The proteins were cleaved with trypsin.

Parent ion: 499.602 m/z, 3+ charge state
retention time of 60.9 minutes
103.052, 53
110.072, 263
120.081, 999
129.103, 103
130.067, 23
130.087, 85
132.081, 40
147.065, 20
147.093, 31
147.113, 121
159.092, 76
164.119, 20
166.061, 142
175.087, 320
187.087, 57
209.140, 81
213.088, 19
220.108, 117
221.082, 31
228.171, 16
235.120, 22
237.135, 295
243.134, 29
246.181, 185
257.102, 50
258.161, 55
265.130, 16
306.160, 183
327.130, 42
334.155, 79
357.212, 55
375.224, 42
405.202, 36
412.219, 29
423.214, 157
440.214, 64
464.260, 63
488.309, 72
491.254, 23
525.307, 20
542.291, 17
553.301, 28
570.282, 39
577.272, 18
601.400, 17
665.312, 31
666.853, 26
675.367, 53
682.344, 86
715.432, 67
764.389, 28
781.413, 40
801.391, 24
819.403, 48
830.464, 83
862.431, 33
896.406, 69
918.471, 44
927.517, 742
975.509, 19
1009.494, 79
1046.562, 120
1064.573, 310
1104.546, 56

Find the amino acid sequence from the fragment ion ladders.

The precursor sits at m/z 499.602 with charge 3+, so the neutral mass is 1495.784 Da.

y ladder, starting at 19.018 for water plus a proton, read from the C-terminus:
y1 147.113: +128.095 = K
y2 246.181: +99.068 = V
y3 375.224: +129.043 = E
y4 488.309: +113.085 = L/I
y5 601.400: +113.091 = L/I
y6 715.432: +114.032 = N
y7 830.464: +115.032 = D
y8 927.517: +97.053 = P
y9 1064.573: +137.056 = H
Gap from the last y ion to MH+: 432.22 = residues left unassigned

Series: b; read from: N-terminus; start: a proton (1.007):
b2 334.155: +333.148 = a gap that fits F + W (order open)
b4 570.282: +236.127 = a gap that fits H + V (order open)
b(n) 896.406: +326.124 = a mass that would fit Y + Y
b(n) 1009.494: +113.088 = L/I

The complement of y 1064.573 lies 99.07 from b 334.155: V

Partial sequence: {333.148}VHPDNLLEVK. Read L as L or I.

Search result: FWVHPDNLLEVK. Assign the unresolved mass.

Gap 333.148 -> FW (333.148)
Whole peptide: calculated 1495.782 Da, measured 1495.784.

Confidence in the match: confident
Fragment matches:
147.113,y1
246.181,y2
375.224,y3
488.309,y4
601.400,y5
715.432,y6
830.464,y7
927.517,y8
464.260,y8++
1064.573,y9
675.367,y11++
334.155,b2
570.282,b4
896.406,b7
1009.494,b8
129.103,y1-H2O
130.087,y1-NH3
228.171,y2-H2O
357.212,y3-H2O
1046.562,y9-H2O
306.160,a2
542.291,a4
209.140,int VH-CO
213.088,int PD
235.120,int HP
237.135,int VH
243.134,int LE
327.130,int PDN
423.214,int WVH
440.214,int PDNL
553.301,int PDNLL
682.344,int PDNLLE
110.072,immonium H
120.081,immonium F
159.092,immonium W